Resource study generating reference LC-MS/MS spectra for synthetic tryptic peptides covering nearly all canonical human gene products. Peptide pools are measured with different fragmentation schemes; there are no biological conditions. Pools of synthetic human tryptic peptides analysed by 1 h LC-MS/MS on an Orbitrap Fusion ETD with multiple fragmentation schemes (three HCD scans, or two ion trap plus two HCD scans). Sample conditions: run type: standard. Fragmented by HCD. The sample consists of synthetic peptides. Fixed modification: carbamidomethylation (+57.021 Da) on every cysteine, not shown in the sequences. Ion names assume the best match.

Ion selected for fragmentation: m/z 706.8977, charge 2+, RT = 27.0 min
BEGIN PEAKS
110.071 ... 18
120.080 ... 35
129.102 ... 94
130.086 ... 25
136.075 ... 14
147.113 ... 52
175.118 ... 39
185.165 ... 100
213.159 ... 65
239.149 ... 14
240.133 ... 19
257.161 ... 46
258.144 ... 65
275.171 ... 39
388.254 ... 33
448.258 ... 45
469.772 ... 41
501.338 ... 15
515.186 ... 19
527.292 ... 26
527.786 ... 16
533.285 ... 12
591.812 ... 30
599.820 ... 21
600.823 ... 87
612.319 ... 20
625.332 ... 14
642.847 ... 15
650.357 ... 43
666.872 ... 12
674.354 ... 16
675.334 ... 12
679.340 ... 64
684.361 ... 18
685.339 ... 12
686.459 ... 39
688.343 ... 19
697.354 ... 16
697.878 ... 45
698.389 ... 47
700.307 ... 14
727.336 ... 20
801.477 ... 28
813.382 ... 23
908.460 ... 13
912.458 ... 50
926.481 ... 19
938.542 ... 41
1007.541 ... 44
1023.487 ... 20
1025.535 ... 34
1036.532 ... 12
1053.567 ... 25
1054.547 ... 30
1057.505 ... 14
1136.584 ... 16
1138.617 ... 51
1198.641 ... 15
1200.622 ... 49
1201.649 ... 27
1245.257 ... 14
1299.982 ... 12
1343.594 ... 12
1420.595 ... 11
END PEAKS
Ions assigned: 110.071: Imm-H; 120.080: Imm-F; 129.102: y(1)-H2O; 130.086: y(1)-NH3; 147.113: y(1); 185.165: a(2); 213.159: b(2); 257.161: y(2)-H2O; 258.144: y(2)-NH3; 275.171: y(2); 388.254: y(3); 469.772: y(8)^2; 501.338: y(4); 515.186: internal FDHD; 527.292: y(9)^2; 591.812: y(10)-H2O^2; 600.823: y(10)^2; 612.319: b(5); 625.332: b(11)-NH3^2; 650.357: y(11)^2; 686.459: y(6); 698.389: p-NH3^2; 727.336: b(6); 801.477: y(7); 912.458: b(8); 938.542: y(8); 1007.541: b(9)-H2O; 1025.535: b(9); 1036.532: y(9)-NH3; 1053.567: y(9); 1138.617: b(10); 1200.622: y(10)
Proposed peptide: LVFDHDGKIIQK
Match confidence: 99%
Theoretical neutral mass: 1411.7823 Da | Error: -1.1 ppm | Explained intensity: 67% | Order not fixed by the main ion series: G7-K8